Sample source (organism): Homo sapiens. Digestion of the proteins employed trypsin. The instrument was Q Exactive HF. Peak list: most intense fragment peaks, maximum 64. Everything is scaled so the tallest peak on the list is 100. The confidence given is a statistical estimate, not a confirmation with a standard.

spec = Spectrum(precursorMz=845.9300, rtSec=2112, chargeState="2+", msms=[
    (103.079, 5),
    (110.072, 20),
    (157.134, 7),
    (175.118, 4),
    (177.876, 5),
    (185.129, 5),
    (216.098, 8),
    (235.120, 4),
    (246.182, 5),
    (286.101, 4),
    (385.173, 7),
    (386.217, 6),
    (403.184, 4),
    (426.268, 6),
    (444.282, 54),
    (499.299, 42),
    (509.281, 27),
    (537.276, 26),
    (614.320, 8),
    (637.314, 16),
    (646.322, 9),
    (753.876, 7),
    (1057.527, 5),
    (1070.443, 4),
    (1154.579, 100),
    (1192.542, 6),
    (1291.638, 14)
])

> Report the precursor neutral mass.
Result 1689.845 Da; calc: (m/z − 1.00728) × 2.

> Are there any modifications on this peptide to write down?
No.

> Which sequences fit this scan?
ALSQHPTLNDDLPNR
Estimated confidence: 0.99

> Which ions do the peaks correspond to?
1154.579  y10
499.299  y4
509.281  a5
537.276  b5
110.072  imm H
637.314  y11-H2O 2+
1291.638  y11
646.322  y11 2+
614.320  y5
216.098  internal SQ
157.134  a2
753.876  y13 2+
1192.542  b11
386.217  y3
1057.527  y9
185.129  b2
235.120  internal HP
175.118  y1